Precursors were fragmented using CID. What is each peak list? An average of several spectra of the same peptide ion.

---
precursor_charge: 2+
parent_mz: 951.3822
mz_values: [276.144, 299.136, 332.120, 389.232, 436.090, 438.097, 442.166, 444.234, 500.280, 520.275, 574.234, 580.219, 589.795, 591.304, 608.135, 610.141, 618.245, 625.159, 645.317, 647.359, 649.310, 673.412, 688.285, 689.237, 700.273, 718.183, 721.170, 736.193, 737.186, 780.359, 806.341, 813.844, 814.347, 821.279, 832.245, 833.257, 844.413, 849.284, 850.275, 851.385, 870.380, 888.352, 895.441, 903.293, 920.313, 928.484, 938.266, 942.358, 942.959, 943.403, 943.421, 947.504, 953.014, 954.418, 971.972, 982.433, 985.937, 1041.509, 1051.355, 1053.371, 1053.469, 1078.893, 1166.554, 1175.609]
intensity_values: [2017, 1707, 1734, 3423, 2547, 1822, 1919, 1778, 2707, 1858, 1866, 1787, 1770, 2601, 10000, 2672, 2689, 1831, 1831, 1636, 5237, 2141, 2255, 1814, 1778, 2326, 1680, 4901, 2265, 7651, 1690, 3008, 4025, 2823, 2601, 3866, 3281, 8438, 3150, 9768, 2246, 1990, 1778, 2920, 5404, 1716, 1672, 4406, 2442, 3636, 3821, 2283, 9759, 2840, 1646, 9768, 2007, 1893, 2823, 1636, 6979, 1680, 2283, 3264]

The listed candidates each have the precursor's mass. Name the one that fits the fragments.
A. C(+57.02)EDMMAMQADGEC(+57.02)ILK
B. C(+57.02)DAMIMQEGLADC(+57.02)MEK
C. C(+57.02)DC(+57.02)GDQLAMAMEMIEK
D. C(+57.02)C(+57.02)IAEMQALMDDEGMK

C

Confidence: almost certain
Peak assignments: b5 at 608.135; y7 at 851.385; y8 at 982.433; b7 at 849.284; y6 at 780.359; y9 at 1053.469; b8 at 920.313; y5 at 649.310; b6 at 736.193; parent-H2O^2 at 942.358; y14^2+i at 814.347; y3 at 389.232; b7+i at 850.275; y14^2 at 813.844; b8-NH3 at 903.293; a7 at 821.279; b9 at 1051.355; b7-NH3 at 832.245; b3 at 436.090; b6-H2O at 718.183; y10 at 1166.554; b6+i at 737.186; y4 at 520.275; internal-AME at 332.120